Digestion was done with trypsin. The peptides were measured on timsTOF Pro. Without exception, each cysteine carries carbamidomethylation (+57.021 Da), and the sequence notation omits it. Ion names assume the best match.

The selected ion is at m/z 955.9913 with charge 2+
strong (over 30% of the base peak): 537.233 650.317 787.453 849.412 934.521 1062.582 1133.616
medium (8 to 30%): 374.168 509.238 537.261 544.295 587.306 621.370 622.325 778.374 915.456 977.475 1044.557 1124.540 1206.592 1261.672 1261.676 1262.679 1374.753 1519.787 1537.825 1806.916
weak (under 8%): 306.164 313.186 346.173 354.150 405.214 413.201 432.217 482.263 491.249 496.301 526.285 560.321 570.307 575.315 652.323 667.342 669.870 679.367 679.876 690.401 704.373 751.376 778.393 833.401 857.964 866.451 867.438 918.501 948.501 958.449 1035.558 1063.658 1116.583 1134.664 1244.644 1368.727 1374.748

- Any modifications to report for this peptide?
  Yes. Modification entry: cyclisation to pyroglutamate on the N-terminus.

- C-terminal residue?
  Lysine [K].

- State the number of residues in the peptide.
  Residue count: 16.

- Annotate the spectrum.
  690.401 (y6), 787.453 (y7 +P), 934.521 (y8 +F), 1062.582 (y9 +Q), 1133.616 (y10 +A), 1261.676 (y11 +Q), 1374.753 (y12 +L), 1537.825 (y13 +Y), 374.168 (b3 +[-17.0265]-QYV), 537.233 (b4 +Y), 650.317 (b5 +L), 778.374 (b6 +Q), 849.412 (b7 +A), 977.475 (b8 +Q), 1124.540 (b9 +F), 1116.583 (y10-17), 1244.644 (y11-17), 679.367 (y12-17(2+)), 346.173 (a3), 509.238 (a4), 622.325 (a5), 313.186 (int. LQA), 405.214 (int. YLQ), 1262.679 (y11 13C)

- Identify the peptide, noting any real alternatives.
  [-17.0265]-QYVYLQAQFPTVTLEK
Assignment confidence: 0.99
Close rivals: n/a
Probably mixed in: TVTELFSVNSNVFSVLR/2 at m/z 956.51, with 544.295 (b5), 621.370 (y5), 778.393 (b7), 1035.558 (y9), 1368.727 (y12)